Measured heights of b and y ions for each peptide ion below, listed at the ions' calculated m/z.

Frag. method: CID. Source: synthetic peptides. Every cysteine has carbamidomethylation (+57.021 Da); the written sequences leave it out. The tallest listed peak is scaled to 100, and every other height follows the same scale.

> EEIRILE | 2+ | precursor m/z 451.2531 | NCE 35
[
(148.060,100) [y1]
(259.092,8) [b2]
(261.145,44) [y2]
(321.184,3) [b5²⁺]
(372.177,10) [b3]
(374.229,15) [y3]
(377.727,10) [b6²⁺]
(386.732,44) [y6²⁺]
(528.278,3) [b4]
(530.330,23) [y4]
(641.362,5) [b5]
(643.414,15) [y5]
(754.446,23) [b6]
]

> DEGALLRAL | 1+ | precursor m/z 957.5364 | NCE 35
[
(359.240,1) [y3]
(373.135,2) [b4]
(472.324,2) [y4]
(486.219,3) [b5]
(585.408,2) [y5]
(599.304,3) [b6]
(656.445,2) [y6]
(713.467,50) [y7]
(755.405,14) [b7]
(826.442,16) [b8]
(842.509,100) [y8]
]

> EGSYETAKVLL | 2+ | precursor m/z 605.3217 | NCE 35
[
(187.071,1) [b2]
(245.186,33) [y2]
(272.197,6) [y5²⁺]
(274.103,3) [b3]
(322.721,1) [y6²⁺]
(344.254,7) [y3]
(387.242,5) [y7²⁺]
(433.698,3) [b8²⁺]
(437.167,8) [b4]
(472.349,21) [y4]
(483.232,36) [b9²⁺]
(512.290,21) [y9²⁺]
(539.774,100) [b10²⁺]
(540.800,55) [y10²⁺]
(543.386,26) [y5]
(566.209,25) [b5]
(644.434,34) [y6]
(667.257,11) [b6]
(738.294,29) [b7]
(773.477,30) [y7]
(866.389,21) [b8]
(936.540,11) [y8]
(965.457,85) [b9]
(1023.572,4) [y9]
(1078.542,31) [b10]
(1080.594,2) [y10]
]

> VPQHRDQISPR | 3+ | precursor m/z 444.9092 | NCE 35
[
(197.128,5) [b2]
(359.204,5) [y3]
(367.191,15) [b6²⁺]
(431.220,5) [b7²⁺]
(436.241,20) [y7²⁺]
(504.770,45) [y8²⁺]
(568.800,100) [y9²⁺]
(600.346,15) [y5]
(617.326,100) [y10²⁺]
]

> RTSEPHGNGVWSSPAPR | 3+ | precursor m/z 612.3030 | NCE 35
[
(175.119,1) [y1]
(258.156,2) [b2]
(272.172,5) [y2]
(286.145,2) [b5²⁺]
(307.666,1) [y6²⁺]
(343.209,3) [y3]
(345.188,5) [b3]
(354.675,18) [b6²⁺]
(383.186,10) [b7²⁺]
(400.706,5) [y7²⁺]
(440.262,40) [y4]
(450.240,4) [y8²⁺]
(468.718,32) [b9²⁺]
(474.231,94) [b4]
(478.751,1) [y9²⁺]
(518.252,79) [b10²⁺]
(527.294,20) [y5]
(535.773,8) [y10²⁺]
(564.283,8) [y11²⁺]
(571.283,14) [b5]
(614.326,1) [y6]
(632.813,3) [y12²⁺]
(654.808,9) [b12²⁺]
(681.339,100) [y13²⁺]
(698.324,10) [b13²⁺]
(708.342,17) [b6]
(745.860,7) [y14²⁺]
(746.850,5) [b14²⁺]
(765.364,6) [b7]
(782.369,13) [b15²⁺]
(789.376,4) [y15²⁺]
(800.405,96) [y7]
(830.895,3) [b16²⁺]
(879.407,1) [b8]
(899.473,6) [y8]
(936.428,1) [b9]
(956.495,9) [y9]
(1035.497,7) [b10]
(1070.538,6) [y10]
(1127.559,13) [y11]
]

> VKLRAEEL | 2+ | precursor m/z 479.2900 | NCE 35
[
(228.171,10) [b2]
(261.145,3) [y2]
(341.255,5) [b3]
(349.221,5) [b6²⁺]
(413.743,100) [b7²⁺]
(429.756,49) [y7²⁺]
(461.224,9) [y4]
(497.356,6) [b4]
(568.393,4) [b5]
(617.325,15) [y5]
(697.436,22) [b6]
(730.409,95) [y6]
(826.478,13) [b7]
(858.504,4) [y7]
]